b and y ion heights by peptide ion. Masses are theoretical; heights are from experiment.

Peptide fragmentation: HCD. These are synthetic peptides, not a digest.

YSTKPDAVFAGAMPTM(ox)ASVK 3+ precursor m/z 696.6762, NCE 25
x:749.386; RelativeIntensity:100; label:y7 / x:880.427; RelativeIntensity:37; label:y8 / x:862.430; RelativeIntensity:33; label:b8 / x:569.282; RelativeIntensity:31; label:b11 2+ / x:1008.485; RelativeIntensity:27; label:y10 /
x:1009.499; RelativeIntensity:24; label:b9 / x:375.197; RelativeIntensity:20; label:y7 2+ / x:604.801; RelativeIntensity:20; label:b12 2+ / x:1208.595; RelativeIntensity:16; label:b12 / x:540.772; RelativeIntensity:14; label:b10 2+ /
x:440.717; RelativeIntensity:10; label:y8 2+ / x:505.253; RelativeIntensity:10; label:b9 2+ / x:1080.536; RelativeIntensity:10; label:b10 / x:951.464; RelativeIntensity:8; label:y9 / x:551.286; RelativeIntensity:6; label:y5 /
x:652.333; RelativeIntensity:6; label:y6 / x:919.463; RelativeIntensity:6; label:y18 2+ / x:1079.522; RelativeIntensity:6; label:y11 / x:1137.557; RelativeIntensity:6; label:b11 / x:147.113; RelativeIntensity:4; label:y1 /
x:763.362; RelativeIntensity:2; label:b7 / x:1339.635; RelativeIntensity:2; label:b13

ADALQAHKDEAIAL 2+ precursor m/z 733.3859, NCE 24
x:632.320; RelativeIntensity:100; label:b12 2+ / x:667.839; RelativeIntensity:73; label:b13 2+ / x:575.778; RelativeIntensity:60; label:b11 2+ / x:640.354; RelativeIntensity:20; label:y12 2+ / x:258.108; RelativeIntensity:17; label:b3 /
x:203.139; RelativeIntensity:13; label:y2 / x:371.193; RelativeIntensity:10; label:b4 / x:1150.549; RelativeIntensity:10; label:b11 / x:499.251; RelativeIntensity:7; label:b5 / x:540.259; RelativeIntensity:7; label:b10 2+ /
x:707.347; RelativeIntensity:7; label:b7 / x:896.484; RelativeIntensity:7; label:y8 / x:967.521; RelativeIntensity:7; label:y9 / x:1263.633; RelativeIntensity:7; label:b12 / x:316.223; RelativeIntensity:3; label:y3 /
x:570.288; RelativeIntensity:3; label:b6 / x:759.425; RelativeIntensity:3; label:y7 / x:1079.512; RelativeIntensity:3; label:b10 / x:1095.579; RelativeIntensity:3; label:y10

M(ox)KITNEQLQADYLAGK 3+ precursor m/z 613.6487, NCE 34
x:737.383; RelativeIntensity:100; label:y7 / x:275.171; RelativeIntensity:90; label:y3 / x:204.134; RelativeIntensity:53; label:y2 / x:865.441; RelativeIntensity:51; label:y8 / x:388.255; RelativeIntensity:46; label:y4 /
x:551.319; RelativeIntensity:45; label:y5 / x:367.181; RelativeIntensity:44; label:b6 2+ / x:666.346; RelativeIntensity:43; label:y6 / x:861.413; RelativeIntensity:42; label:b7 / x:604.312; RelativeIntensity:32; label:b5 /
x:733.355; RelativeIntensity:32; label:b6 / x:978.525; RelativeIntensity:32; label:y9 / x:389.222; RelativeIntensity:31; label:b3 / x:276.138; RelativeIntensity:27; label:b2 / x:147.113; RelativeIntensity:18; label:y1 /
x:431.210; RelativeIntensity:18; label:b7 2+ / x:490.269; RelativeIntensity:17; label:b4 / x:974.498; RelativeIntensity:8; label:b8 / x:487.752; RelativeIntensity:7; label:b8 2+ / x:302.660; RelativeIntensity:4; label:b5 2+ /
x:195.114; RelativeIntensity:2; label:b3 2+ / x:489.766; RelativeIntensity:2; label:y9 2+ / x:1106.584; RelativeIntensity:2; label:y10 / x:644.814; RelativeIntensity:1; label:b11 2+

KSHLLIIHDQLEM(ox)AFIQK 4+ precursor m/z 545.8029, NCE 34
x:593.341; RelativeIntensity:100; label:b10 2+ / x:714.404; RelativeIntensity:64; label:b12 2+ / x:606.361; RelativeIntensity:60; label:y5 / x:649.883; RelativeIntensity:58; label:b11 2+ / x:535.324; RelativeIntensity:54; label:y4 /
x:147.113; RelativeIntensity:51; label:y1 / x:388.255; RelativeIntensity:51; label:y3 / x:529.311; RelativeIntensity:45; label:b9 2+ / x:275.171; RelativeIntensity:40; label:y2 / x:579.361; RelativeIntensity:34; label:b5 /
x:753.396; RelativeIntensity:29; label:y6 / x:395.896; RelativeIntensity:27; label:b10 3+ / x:787.922; RelativeIntensity:27; label:b13 2+ / x:466.277; RelativeIntensity:18; label:b4 / x:692.445; RelativeIntensity:18; label:b6 /
x:823.440; RelativeIntensity:14; label:b14 2+ / x:353.193; RelativeIntensity:13; label:b3 / x:471.798; RelativeIntensity:13; label:b8 2+ / x:177.100; RelativeIntensity:12; label:b3 2+ / x:268.166; RelativeIntensity:12; label:y4 2+ /
x:805.529; RelativeIntensity:12; label:b7 / x:882.439; RelativeIntensity:10; label:y7 / x:688.337; RelativeIntensity:9; label:y11 2+ / x:801.421; RelativeIntensity:9; label:y13 2+ / x:216.134; RelativeIntensity:8; label:b2 /
x:290.184; RelativeIntensity:8; label:b5 2+ / x:598.319; RelativeIntensity:5; label:b15 3+ / x:433.591; RelativeIntensity:3; label:b11 3+ / x:995.523; RelativeIntensity:3; label:y8 / x:1185.674; RelativeIntensity:3; label:b10

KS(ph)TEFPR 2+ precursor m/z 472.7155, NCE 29
x:649.330; RelativeIntensity:100; label:y5 / x:419.240; RelativeIntensity:49; label:y3 / x:175.119; RelativeIntensity:40; label:y1 / x:272.172; RelativeIntensity:33; label:y2 / x:548.283; RelativeIntensity:28; label:y4 /
x:816.329; RelativeIntensity:19; label:y6 / x:296.101; RelativeIntensity:10; label:b2

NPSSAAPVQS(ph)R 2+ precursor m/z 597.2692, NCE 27
x:666.297; RelativeIntensity:100; label:y5 / x:737.334; RelativeIntensity:39; label:y6 / x:212.103; RelativeIntensity:35; label:b2 / x:540.248; RelativeIntensity:34; label:y10 2+ / x:895.403; RelativeIntensity:34; label:y8 /
x:528.241; RelativeIntensity:30; label:b6 / x:808.371; RelativeIntensity:26; label:y7 / x:982.435; RelativeIntensity:19; label:y9 / x:457.204; RelativeIntensity:12; label:b5 / x:299.135; RelativeIntensity:11; label:b3 /
x:386.167; RelativeIntensity:6; label:b4 / x:333.652; RelativeIntensity:5; label:y5 2+ / x:175.119; RelativeIntensity:4; label:y1 / x:470.176; RelativeIntensity:3; label:y3 / x:342.117; RelativeIntensity:2; label:y2 /
x:569.244; RelativeIntensity:2; label:y4 / x:404.689; RelativeIntensity:1; label:y7 2+ / x:724.362; RelativeIntensity:1; label:b8

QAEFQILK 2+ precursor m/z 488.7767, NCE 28
x:147.113; RelativeIntensity:100; label:y1 / x:260.197; RelativeIntensity:89; label:y2 / x:648.408; RelativeIntensity:87; label:y5 / x:777.451; RelativeIntensity:69; label:y6 / x:501.340; RelativeIntensity:56; label:y4 /
x:373.281; RelativeIntensity:50; label:y3 / x:848.488; RelativeIntensity:26; label:y7 / x:200.103; RelativeIntensity:14; label:b2 / x:476.214; RelativeIntensity:12; label:b4 / x:324.708; RelativeIntensity:7; label:y5 2+ /
x:329.146; RelativeIntensity:4; label:b3 / x:604.273; RelativeIntensity:4; label:b5 / x:717.357; RelativeIntensity:3; label:b6 / x:424.747; RelativeIntensity:2; label:y7 2+ / x:251.173; RelativeIntensity:1; label:y4 2+

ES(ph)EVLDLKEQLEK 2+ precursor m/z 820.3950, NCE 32
x:1115.631; RelativeIntensity:100; label:y9 / x:1002.547; RelativeIntensity:98; label:y8 / x:887.520; RelativeIntensity:66; label:y7 / x:774.436; RelativeIntensity:61; label:y6 / x:646.341; RelativeIntensity:38; label:y5 /
x:147.113; RelativeIntensity:36; label:y1 / x:276.155; RelativeIntensity:33; label:y2 / x:558.319; RelativeIntensity:30; label:y9 2+ / x:517.298; RelativeIntensity:22; label:y4 / x:607.853; RelativeIntensity:21; label:y10 2+ /
x:1214.699; RelativeIntensity:15; label:y10 / x:389.239; RelativeIntensity:12; label:y3 / x:444.263; RelativeIntensity:8; label:y7 2+ / x:426.091; RelativeIntensity:7; label:b3 / x:501.777; RelativeIntensity:6; label:y8 2+

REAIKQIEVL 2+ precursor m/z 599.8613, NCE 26
x:534.314; RelativeIntensity:100; label:b9 2+ / x:484.780; RelativeIntensity:45; label:b8 2+ / x:470.272; RelativeIntensity:29; label:b4 / x:598.367; RelativeIntensity:23; label:b5 / x:839.510; RelativeIntensity:14; label:b7 /
x:231.170; RelativeIntensity:10; label:y2 / x:726.426; RelativeIntensity:10; label:b6 / x:968.552; RelativeIntensity:10; label:b8 / x:420.259; RelativeIntensity:9; label:b7 2+ / x:132.102; RelativeIntensity:4; label:y1 /
x:363.716; RelativeIntensity:4; label:b6 2+ / x:357.188; RelativeIntensity:3; label:b3 / x:360.213; RelativeIntensity:3; label:y3 / x:729.451; RelativeIntensity:3; label:y6 / x:473.297; RelativeIntensity:2; label:y4 /
x:601.356; RelativeIntensity:2; label:y5 / x:286.151; RelativeIntensity:1; label:b2

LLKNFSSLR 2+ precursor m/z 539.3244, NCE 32
x:723.378; RelativeIntensity:100; label:y6 / x:426.240; RelativeIntensity:66; label:y7 2+ / x:851.473; RelativeIntensity:54; label:y7 / x:609.336; RelativeIntensity:34; label:y5 / x:482.782; RelativeIntensity:20; label:y8 2+ /
x:462.267; RelativeIntensity:18; label:y4 / x:175.119; RelativeIntensity:12; label:y1 / x:227.175; RelativeIntensity:9; label:b2 / x:469.313; RelativeIntensity:7; label:b4 / x:288.203; RelativeIntensity:5; label:y2 /
x:964.557; RelativeIntensity:5; label:y8 / x:375.235; RelativeIntensity:4; label:y3 / x:616.382; RelativeIntensity:2; label:b5

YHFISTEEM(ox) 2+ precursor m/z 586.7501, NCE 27
x:166.053; RelativeIntensity:100; label:y1 / x:1007.447; RelativeIntensity:43; label:b8 / x:448.198; RelativeIntensity:42; label:b3 / x:561.282; RelativeIntensity:29; label:b4 / x:301.130; RelativeIntensity:28; label:b2 /
x:878.404; RelativeIntensity:27; label:b7 / x:295.096; RelativeIntensity:20; label:y2 / x:648.314; RelativeIntensity:11; label:b5 / x:749.362; RelativeIntensity:8; label:b6 / x:612.218; RelativeIntensity:5; label:y5 /
x:525.186; RelativeIntensity:4; label:y4 / x:424.138; RelativeIntensity:3; label:y3 / x:504.227; RelativeIntensity:2; label:b8 2+ / x:725.302; RelativeIntensity:1; label:y6 / x:872.371; RelativeIntensity:1; label:y7